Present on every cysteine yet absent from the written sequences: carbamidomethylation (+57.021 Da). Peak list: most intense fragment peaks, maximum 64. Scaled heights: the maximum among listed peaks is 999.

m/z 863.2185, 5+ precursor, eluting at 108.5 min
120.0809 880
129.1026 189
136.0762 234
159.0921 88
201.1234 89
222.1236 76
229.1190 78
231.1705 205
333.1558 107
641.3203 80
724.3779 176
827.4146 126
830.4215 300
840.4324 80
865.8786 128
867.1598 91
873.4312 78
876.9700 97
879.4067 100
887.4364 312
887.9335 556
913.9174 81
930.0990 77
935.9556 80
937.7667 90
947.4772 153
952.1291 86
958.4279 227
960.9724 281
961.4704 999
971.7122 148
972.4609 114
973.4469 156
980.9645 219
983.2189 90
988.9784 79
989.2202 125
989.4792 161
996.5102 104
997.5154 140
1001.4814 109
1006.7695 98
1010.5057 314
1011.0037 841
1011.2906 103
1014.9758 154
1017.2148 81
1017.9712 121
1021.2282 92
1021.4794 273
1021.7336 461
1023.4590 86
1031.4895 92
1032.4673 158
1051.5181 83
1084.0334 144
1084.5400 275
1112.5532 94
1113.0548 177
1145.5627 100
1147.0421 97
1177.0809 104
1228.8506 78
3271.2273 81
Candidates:
- DSVRSGPFGQIFRPDNFVFGQSGAGNNWAKGHYTEGAELV [very likely]
Modifications: none
Elemental formula: C193H279N55O59
Calculated mass: 4311.0522 Da
Precursor error: +0.9 ppm
Share of listed intensity explained: 40%
Bonds covered: 10 of 39
Measured neutral mass: 4311.056 Da
Peak annotations:
120.08: F immonium
136.08: Y immonium
159.09: W immonium
231.17: y2+
333.16: internal FGQ
724.38: b13++
830.42: b15++
887.44: b16++
887.93: b16++ isotope
960.97: b17++
972.46: y19-NH3++
980.96: y19++
1010.51: b18++
1031.49: b10+
1084.03: b19++
1084.54: b19++ isotope
1112.55: b20++
1113.05: b20++ isotope
1147.04: y22++

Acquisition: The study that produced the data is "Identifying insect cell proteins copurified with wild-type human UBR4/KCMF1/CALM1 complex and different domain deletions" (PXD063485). Sampled organism(s): Trichoplusia ni. Experimental condition: strain: High Five cells; material: purified recombinant human UBR4/KCMF1/CALM1 complex with copurified insect proteins; extract: HisTrap affinity and size-exclusion purification. Proteins were digested with Asp-N. Spectra were acquired by HCD fragmentation; the instrument was Orbitrap Exploris 480.